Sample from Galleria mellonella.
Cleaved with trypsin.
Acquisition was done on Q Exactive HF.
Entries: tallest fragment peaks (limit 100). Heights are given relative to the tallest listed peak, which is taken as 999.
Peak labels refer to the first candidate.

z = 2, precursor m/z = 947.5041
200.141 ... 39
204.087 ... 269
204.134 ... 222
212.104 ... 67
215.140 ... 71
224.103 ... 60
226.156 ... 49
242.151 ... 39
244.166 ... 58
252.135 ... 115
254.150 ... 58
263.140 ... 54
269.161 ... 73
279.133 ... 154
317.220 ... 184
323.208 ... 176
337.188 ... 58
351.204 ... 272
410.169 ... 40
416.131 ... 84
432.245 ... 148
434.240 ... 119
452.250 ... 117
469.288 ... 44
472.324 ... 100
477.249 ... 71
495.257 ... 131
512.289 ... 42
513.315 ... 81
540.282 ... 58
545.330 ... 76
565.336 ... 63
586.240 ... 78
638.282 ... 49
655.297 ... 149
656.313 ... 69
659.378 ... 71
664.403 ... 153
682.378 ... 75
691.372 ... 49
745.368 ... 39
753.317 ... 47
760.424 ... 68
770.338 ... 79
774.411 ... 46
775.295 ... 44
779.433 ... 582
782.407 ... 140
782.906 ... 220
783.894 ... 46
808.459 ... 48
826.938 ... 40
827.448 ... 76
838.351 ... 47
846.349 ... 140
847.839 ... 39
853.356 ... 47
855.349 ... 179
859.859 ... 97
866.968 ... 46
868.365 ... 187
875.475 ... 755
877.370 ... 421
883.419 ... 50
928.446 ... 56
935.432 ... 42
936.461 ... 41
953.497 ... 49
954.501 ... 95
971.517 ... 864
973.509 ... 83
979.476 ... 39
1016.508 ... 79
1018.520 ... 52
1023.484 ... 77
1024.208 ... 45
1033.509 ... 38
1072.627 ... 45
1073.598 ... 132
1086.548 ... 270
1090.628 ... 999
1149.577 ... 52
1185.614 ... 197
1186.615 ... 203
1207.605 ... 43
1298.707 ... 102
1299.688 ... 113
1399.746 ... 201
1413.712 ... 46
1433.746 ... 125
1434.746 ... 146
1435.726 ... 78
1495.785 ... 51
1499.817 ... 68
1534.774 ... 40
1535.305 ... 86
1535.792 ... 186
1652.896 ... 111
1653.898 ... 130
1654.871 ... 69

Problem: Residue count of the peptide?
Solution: The peptide is 19 residues long.

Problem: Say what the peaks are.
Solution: {"204.134": "y2+ +GK", "317.220": "y3+ +L", "432.245": "y4+ +D", "545.330": "y5+ +L", "659.378": "y6+ +N", "760.424": "y7+ +T", "971.517": "y9+ +PN", "1086.548": "y10+ +D", "1185.614": "y11+ +V", "1298.707": "y12+ +L", "1399.746": "y13+ +T", "1652.896": "y16+ +PGV", "826.938": "y16++", "875.475": "y17++ +P", "495.257": "b6+", "808.459": "b9+ +TLV", "953.497": "y9-H2O+", "954.501": "y9-NH3+", "866.968": "y17-NH3++", "224.103": "b3-H2O+", "477.249": "b6-H2O+", "691.372": "b8-H2O+", "252.135": "internal PPG", "254.150": "internal PGV", "351.204": "internal PPGV", "452.250": "internal PPGVT", "540.282": "internal PNTNL", "565.336": "internal PPGVTL", "1186.615": "y11+ isotope", "1653.898": "y16+ isotope"}

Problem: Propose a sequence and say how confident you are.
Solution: GSPPGVTLVDPNTNLDLGK (confidence 99%)